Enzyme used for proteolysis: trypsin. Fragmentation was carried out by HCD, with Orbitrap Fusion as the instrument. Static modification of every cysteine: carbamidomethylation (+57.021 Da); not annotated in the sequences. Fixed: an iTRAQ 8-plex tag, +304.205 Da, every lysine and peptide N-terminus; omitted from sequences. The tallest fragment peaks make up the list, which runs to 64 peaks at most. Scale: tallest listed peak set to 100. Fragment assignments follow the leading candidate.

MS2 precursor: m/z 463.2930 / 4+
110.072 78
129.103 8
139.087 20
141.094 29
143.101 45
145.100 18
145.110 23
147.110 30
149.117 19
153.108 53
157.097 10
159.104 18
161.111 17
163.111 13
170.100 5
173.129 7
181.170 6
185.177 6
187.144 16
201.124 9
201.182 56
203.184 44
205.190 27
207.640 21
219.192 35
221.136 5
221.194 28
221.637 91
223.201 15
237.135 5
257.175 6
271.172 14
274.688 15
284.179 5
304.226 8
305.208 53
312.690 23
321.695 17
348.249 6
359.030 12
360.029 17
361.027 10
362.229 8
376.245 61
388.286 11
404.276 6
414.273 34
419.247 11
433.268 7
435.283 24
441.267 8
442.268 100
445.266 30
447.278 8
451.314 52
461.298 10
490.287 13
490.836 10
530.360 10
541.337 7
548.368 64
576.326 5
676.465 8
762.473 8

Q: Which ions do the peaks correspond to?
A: 110.07 (H immonium), 221.64 (b1^2), 271.17 (b2^2), 274.69 (y2^2), 305.21 (whole tag), 312.69 (b3-H2O^2), 321.70 (b3^2), 414.27 (a1), 442.27 (b1), 451.31 (y1), 490.84 (y3^2), 530.36 (y2-H2O), 541.34 (b2), 548.37 (y2)

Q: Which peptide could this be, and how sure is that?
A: HVTLDKPK (prob. 99%)

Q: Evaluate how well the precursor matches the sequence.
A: m/z calculated: 463.2961. Resulting error: -6.7 ppm.